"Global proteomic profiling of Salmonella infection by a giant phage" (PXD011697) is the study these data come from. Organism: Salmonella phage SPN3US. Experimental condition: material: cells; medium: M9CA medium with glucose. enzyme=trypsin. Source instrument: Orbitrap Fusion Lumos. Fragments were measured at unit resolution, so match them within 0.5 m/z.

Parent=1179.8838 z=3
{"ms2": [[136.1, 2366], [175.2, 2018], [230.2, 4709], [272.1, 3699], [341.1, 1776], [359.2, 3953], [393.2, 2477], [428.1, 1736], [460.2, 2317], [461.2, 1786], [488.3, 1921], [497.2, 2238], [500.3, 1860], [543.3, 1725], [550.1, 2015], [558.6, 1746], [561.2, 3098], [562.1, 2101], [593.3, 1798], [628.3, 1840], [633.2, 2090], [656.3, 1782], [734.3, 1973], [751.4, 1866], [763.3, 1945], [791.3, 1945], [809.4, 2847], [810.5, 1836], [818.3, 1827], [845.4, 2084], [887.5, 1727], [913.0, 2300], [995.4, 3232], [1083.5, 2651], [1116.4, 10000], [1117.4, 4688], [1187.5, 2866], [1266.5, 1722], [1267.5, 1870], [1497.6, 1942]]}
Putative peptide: FM(ox)SDASIYAYLSMEQAVADAGLAPEVYQNNPR
Match confidence: 0.80
Other candidates: FMSDASIYAYLSM(ox)EQAVADAGLAPEVYQNNPR 0.10
Localization is not certain.
Marked peaks for the first candidate: 136.1 immonium Y | 175.2 y1 | 272.1 y2 | 497.2 b4 | 500.3 y4 | 550.1 b5-H2O | 558.6 y9^2 | 628.3 y5 | 791.3 y6 | 913.0 b16^2 | 1116.4 y9 | 1117.4 y9 iso1 | 1187.5 y10